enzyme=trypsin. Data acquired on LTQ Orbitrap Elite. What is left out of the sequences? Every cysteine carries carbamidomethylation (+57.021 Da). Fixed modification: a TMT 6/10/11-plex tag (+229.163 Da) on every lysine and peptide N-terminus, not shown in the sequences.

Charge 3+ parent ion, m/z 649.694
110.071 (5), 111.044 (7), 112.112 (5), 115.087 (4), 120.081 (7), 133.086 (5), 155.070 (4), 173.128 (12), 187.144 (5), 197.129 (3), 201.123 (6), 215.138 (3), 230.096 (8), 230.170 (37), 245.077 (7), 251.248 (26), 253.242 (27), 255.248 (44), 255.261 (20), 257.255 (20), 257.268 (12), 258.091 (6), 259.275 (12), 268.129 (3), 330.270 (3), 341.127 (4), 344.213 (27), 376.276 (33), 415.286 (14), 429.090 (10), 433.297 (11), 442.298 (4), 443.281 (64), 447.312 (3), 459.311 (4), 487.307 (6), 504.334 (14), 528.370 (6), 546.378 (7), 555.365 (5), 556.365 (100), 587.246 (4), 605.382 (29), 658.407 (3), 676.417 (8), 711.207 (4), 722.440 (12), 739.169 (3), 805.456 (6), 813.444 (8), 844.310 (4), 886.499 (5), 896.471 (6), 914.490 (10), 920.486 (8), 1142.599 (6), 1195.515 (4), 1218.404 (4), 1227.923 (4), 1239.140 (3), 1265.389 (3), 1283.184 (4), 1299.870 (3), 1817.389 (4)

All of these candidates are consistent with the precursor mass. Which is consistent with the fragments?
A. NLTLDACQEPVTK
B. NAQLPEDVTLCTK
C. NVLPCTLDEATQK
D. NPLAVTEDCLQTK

NVLPCTLDEATQK (C).

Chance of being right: 99%
Annotated peaks: y1 +K (376.276), y2 +Q (504.334), y3 +T (605.382), y4 +A (676.417), y5 +E (805.456), y6 +D (920.486), b1 +N (344.213), b2 +V (443.281), b3 +L (556.365), b5 +PC (813.444), b6 +T (914.490), b8 +LD (1142.599), y2-NH3 (487.307), y4-H2O (658.407), a2 (415.286), a3 (528.370), a6 (886.499), TL-CO internal (187.144), TL-H2O internal (197.129), TL internal (215.138), PC-CO internal (230.096), DE internal (245.077), PC internal (258.091), PCTLD internal (587.246), whole tag (230.170)